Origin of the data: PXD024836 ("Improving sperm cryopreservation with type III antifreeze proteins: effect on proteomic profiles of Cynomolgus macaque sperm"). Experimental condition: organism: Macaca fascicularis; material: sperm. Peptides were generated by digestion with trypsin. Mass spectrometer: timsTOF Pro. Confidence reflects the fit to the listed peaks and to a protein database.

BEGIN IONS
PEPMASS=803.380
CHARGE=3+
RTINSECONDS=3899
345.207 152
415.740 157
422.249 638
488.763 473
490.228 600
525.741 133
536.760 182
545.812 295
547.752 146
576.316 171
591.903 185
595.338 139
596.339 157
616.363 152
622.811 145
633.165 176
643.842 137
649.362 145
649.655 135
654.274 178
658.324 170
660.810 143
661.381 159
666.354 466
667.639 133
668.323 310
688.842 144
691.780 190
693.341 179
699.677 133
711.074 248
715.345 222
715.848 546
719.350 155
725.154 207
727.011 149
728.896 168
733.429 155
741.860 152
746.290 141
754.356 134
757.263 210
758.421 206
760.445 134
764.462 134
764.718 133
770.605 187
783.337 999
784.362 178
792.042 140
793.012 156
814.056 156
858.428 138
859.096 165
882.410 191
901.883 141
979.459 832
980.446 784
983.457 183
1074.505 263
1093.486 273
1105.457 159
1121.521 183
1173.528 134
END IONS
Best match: APPRPQLS[+79.9663]FLGANPVSC[+57.0215]DFVR
Reliability: high
Mods: phosphorylation on S8 and carbamidomethylation on C17 | Formula: C104H163N30O32PS | Intensity explained: 36% | Bonds covered: 8 of 20 | Neutral mass: 2407.118 Da | Order taken from the database: A1-R4, P5-L7, S8-F9, L10-G11, S16-R21
Fragment annotation: b4 at 422.249, b9-H3PO4(2+) at 488.763, y8(2+) at 490.228, b11(2+) at 622.811, b12(2+) at 658.324, b13-H3PO4(2+) at 666.354, b13(2+) at 715.345, b7 at 760.445, y6 at 783.337, y7 at 882.410, y8 at 979.459, b9 at 1074.505, y9 at 1093.486